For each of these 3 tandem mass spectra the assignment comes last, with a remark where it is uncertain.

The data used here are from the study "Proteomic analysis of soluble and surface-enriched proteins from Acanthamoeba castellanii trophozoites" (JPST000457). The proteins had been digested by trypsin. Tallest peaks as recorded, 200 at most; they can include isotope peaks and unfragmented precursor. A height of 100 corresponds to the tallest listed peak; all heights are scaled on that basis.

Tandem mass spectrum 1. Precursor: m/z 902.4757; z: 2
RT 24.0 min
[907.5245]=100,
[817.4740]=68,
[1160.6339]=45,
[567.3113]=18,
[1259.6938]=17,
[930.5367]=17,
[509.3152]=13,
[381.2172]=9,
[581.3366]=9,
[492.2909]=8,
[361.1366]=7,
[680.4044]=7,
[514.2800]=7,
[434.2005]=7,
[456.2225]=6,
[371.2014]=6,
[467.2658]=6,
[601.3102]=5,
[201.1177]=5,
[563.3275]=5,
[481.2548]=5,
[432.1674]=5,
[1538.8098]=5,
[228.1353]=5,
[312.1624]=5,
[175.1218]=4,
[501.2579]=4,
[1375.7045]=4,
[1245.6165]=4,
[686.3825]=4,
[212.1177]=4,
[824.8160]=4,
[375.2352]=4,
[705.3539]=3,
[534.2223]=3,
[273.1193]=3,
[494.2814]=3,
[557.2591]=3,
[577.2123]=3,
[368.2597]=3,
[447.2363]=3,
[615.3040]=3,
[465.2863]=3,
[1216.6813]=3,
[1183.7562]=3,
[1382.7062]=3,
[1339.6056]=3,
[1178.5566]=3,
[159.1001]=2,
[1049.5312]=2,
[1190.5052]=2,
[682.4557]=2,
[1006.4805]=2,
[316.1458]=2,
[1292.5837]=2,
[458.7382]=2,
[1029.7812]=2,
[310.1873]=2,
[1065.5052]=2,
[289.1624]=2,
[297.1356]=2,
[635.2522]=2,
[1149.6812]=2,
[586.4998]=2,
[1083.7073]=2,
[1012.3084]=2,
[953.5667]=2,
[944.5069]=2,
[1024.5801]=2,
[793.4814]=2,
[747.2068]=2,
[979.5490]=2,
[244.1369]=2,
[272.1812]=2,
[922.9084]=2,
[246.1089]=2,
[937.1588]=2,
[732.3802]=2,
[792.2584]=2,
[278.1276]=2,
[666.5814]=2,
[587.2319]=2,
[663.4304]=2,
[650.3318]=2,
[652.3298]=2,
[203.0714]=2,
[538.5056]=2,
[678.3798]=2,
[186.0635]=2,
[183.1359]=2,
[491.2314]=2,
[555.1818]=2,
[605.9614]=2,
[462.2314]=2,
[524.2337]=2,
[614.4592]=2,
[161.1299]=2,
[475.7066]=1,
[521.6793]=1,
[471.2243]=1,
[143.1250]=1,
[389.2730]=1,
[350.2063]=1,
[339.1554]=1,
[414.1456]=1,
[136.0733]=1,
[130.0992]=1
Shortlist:
- SASDIAVTELPPTHPIR 80%
Marked peaks:
y1 175.1218
b3 246.1089
b4 361.1366
y7 817.4740
y8 930.5367
y10 1160.6339
y11 1259.6938

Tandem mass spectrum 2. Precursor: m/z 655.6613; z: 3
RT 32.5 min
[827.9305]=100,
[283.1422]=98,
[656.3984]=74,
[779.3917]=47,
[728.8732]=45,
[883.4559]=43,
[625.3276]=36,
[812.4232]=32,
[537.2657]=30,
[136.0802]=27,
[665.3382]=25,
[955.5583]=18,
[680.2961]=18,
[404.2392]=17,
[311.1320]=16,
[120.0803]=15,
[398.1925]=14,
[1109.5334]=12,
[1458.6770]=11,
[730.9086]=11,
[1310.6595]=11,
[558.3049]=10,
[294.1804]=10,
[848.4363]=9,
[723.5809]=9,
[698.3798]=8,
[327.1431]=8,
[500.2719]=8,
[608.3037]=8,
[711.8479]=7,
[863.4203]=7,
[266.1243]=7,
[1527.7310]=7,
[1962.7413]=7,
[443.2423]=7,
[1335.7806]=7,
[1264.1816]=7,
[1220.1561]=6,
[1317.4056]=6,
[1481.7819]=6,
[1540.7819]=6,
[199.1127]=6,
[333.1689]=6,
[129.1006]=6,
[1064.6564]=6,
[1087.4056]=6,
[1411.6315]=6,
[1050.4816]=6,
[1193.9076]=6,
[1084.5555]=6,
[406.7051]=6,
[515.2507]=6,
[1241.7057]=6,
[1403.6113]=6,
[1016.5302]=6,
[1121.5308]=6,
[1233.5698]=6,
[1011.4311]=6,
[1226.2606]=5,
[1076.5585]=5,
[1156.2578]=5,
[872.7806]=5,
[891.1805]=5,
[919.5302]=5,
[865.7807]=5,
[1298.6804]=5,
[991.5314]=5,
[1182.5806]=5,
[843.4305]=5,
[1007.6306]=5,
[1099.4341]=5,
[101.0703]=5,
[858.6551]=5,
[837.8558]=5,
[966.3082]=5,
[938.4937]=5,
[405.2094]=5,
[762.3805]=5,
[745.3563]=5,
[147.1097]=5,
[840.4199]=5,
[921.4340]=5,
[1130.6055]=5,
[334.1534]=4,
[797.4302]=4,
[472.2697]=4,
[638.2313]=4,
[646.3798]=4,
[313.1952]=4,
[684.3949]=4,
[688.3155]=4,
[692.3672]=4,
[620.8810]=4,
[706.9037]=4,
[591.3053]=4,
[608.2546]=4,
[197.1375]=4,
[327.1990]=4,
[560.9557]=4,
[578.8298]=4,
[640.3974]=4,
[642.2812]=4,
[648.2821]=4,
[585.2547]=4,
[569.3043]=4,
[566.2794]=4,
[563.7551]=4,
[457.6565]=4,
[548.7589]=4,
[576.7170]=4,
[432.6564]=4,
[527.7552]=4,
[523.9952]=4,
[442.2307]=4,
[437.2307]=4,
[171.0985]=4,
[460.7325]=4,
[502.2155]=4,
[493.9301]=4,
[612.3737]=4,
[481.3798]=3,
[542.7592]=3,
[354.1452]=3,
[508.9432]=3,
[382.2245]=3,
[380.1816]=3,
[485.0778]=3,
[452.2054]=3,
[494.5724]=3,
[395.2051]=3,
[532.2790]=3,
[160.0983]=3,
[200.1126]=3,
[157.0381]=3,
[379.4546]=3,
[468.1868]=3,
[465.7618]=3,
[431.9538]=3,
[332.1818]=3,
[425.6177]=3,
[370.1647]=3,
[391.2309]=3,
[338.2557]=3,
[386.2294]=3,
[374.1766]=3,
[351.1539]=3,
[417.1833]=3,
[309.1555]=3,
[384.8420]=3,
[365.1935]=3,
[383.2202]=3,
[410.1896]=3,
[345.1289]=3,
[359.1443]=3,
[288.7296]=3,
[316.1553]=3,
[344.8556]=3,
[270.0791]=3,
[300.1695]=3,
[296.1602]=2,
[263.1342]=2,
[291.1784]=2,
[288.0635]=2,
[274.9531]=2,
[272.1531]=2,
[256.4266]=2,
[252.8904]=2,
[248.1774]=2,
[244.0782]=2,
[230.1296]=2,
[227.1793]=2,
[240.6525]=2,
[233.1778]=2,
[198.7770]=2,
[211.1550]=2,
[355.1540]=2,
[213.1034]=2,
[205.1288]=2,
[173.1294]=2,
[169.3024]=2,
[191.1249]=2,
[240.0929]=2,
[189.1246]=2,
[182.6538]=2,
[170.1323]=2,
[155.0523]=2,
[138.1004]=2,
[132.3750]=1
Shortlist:
- YFPTQALNFAFKDQFK 90%
Marked peaks:
Q immonium 101.0703
F immonium 120.0803
y1-H2O 129.1006
y1 147.1097
a2 283.1422
y2 294.1804
b2 311.1320
y3-NH3 405.2094
y7++ 442.2307
y4 537.2657
int. PTQALN 625.3276
y12++ 728.8732
y13++ 779.3917
y6 812.4232
y14++ 827.9305
y7 883.4559
y11-H2O 1310.6595
y13-NH3 1540.7819

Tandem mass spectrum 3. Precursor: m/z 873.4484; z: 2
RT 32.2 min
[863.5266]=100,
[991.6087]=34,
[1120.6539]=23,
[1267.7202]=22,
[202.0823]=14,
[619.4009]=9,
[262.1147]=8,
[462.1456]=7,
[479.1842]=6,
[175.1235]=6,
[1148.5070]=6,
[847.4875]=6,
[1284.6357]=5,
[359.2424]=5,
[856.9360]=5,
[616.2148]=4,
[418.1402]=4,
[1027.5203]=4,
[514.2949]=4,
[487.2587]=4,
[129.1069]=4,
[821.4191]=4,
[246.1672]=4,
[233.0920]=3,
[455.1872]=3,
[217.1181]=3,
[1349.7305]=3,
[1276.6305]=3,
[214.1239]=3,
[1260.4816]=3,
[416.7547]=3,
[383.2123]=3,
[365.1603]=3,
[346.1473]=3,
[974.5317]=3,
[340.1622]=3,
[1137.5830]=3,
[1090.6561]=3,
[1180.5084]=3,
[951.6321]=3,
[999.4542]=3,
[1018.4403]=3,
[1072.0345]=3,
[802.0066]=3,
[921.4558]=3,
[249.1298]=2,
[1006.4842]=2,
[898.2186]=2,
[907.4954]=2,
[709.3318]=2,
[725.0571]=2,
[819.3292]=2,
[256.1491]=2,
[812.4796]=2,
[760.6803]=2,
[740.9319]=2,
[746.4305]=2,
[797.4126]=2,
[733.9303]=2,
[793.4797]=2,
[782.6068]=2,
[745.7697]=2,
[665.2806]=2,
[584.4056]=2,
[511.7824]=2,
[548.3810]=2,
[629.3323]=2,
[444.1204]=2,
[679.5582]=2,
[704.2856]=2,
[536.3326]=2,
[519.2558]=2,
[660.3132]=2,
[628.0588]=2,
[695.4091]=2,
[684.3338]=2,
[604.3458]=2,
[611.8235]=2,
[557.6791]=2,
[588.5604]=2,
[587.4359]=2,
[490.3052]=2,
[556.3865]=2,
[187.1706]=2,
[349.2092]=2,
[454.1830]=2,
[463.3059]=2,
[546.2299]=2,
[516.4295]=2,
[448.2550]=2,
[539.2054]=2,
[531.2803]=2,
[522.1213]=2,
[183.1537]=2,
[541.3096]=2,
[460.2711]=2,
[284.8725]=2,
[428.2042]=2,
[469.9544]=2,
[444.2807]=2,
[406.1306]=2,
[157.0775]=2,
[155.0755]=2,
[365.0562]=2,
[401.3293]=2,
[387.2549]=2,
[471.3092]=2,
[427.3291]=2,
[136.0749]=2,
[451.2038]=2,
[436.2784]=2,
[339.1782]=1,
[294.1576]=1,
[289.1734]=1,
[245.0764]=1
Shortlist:
- SNYNFEKPFLFLAR 99%
Marked peaks:
Y immonium 136.0749
b2 202.0823
y3 359.2424
b4 479.1842
int. NFEK 519.2558
y5 619.4009
y13-NH3++ 821.4191
y7 863.5266
y8 991.6087
y9 1120.6539
y10 1267.7202